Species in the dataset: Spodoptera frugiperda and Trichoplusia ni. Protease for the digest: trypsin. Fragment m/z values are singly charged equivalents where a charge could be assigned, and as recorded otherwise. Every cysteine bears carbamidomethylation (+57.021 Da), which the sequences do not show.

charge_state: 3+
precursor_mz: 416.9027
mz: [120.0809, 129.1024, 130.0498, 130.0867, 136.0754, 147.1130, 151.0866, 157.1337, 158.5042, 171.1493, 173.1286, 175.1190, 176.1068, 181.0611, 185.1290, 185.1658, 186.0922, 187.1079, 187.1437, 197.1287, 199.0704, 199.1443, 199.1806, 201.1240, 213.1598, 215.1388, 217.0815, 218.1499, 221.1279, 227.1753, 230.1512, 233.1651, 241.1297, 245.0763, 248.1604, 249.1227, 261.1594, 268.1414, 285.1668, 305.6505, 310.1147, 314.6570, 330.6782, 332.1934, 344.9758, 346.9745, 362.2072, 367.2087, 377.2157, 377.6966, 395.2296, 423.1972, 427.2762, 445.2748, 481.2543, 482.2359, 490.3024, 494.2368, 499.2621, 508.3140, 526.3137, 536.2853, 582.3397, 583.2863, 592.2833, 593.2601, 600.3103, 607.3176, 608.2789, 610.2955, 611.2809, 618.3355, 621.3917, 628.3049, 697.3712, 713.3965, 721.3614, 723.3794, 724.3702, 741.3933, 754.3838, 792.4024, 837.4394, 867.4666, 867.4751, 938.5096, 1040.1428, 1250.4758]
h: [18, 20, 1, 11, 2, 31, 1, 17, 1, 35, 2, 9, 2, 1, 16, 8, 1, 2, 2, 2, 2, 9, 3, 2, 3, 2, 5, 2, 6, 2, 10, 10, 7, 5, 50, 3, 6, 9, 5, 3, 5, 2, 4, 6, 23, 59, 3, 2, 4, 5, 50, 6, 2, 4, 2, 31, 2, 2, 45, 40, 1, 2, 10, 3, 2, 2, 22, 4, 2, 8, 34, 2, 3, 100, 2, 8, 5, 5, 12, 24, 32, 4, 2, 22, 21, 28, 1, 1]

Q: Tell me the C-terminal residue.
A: K = lysine.

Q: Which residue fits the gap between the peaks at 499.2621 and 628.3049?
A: The peaks are 129.0428 apart, matching glutamate (E) with residue mass 129.0426.

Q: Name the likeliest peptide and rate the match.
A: {"QRVDEIIFTK": 0.99}

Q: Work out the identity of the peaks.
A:
- b5, 628.3049
- y3, 395.2296
- y2, 248.1604
- b4, 499.2621
- y4, 508.3140
- b5-NH3, 611.2809
- b4-NH3, 482.2359
- y1, 147.1130
- b6, 741.3933
- a5, 600.3103
- y1-H2O, 129.1024
- imm F, 120.0809
- y1-NH3, 130.0867
- y2-H2O, 230.1512
- internal IF-CO, 233.1651
- b2-NH3, 268.1414
- b5-H2O, 610.2955
- a6, 713.3965
- b4-H2O++, 241.1297
- internal FT-CO, 221.1279
- internal IF, 261.1594
- internal DE-CO, 217.0815
- b2, 285.1668
- b6-H2O, 723.3794
- internal DE, 245.0763
- y3-H2O, 377.2157
- internal FT, 249.1227
- y5, 621.3917
- internal IFT, 362.2072
- b5-H2O++, 305.6505
- internal II-CO, 199.1806
- b4-H2O, 481.2543
- b3-NH3, 367.2087
- b7-NH3, 837.4394
- internal II, 227.1753
- y4-H2O, 490.3024
- b5++, 314.6570

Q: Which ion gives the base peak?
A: Ion: b5. m/z: 628.3049. Corresponds to the first 5 residues (QRVDE), charge 1+.

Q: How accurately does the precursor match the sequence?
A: By calculation the m/z is 416.9031, which means an error of -0.9 ppm.

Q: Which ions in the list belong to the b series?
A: b2, b4, b5 and b6.